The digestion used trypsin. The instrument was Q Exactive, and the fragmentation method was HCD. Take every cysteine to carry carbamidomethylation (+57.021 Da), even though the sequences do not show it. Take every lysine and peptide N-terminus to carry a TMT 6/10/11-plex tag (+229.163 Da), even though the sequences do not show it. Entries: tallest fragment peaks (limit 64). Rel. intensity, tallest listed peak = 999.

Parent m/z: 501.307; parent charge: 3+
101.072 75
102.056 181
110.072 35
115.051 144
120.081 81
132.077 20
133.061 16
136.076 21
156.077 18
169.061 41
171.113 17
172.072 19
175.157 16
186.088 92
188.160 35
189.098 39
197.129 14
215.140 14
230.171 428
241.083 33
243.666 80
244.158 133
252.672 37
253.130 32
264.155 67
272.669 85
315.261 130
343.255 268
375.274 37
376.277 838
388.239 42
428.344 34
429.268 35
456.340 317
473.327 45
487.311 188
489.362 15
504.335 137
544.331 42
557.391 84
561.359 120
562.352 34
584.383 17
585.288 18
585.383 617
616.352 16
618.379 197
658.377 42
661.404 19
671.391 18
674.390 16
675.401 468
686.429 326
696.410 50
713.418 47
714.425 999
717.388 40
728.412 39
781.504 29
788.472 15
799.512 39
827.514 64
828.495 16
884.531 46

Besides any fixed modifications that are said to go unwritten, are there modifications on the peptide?
No, none to report.

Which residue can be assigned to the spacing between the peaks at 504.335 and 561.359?
gap=57.024; residue=glycine (G); residue mass=57.021

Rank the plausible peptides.
ILEEIGGGQK - secure

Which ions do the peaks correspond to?
101.072 -> Imm-Q, 102.056 -> Imm-E, 115.051 -> int. GG, 171.113 -> int. IG, 172.072 -> int. GGG, 186.088 -> int. GQ, 230.171 -> whole tag, 244.158 -> y2-NH3++, 252.672 -> y2++, 272.669 -> y3-NH3++, 315.261 -> a1, 343.255 -> b1, 376.277 -> y1, 428.344 -> a2, 456.340 -> b2, 487.311 -> y2-NH3, 504.335 -> y2, 544.331 -> y3-NH3, 557.391 -> a3, 561.359 -> y3, 585.383 -> b3, 618.379 -> y4, 658.377 -> y5-NH3, 675.401 -> y5, 686.429 -> a4, 696.410 -> b4-H2O, 714.425 -> b4, 799.512 -> a5, 827.514 -> b5, 884.531 -> b6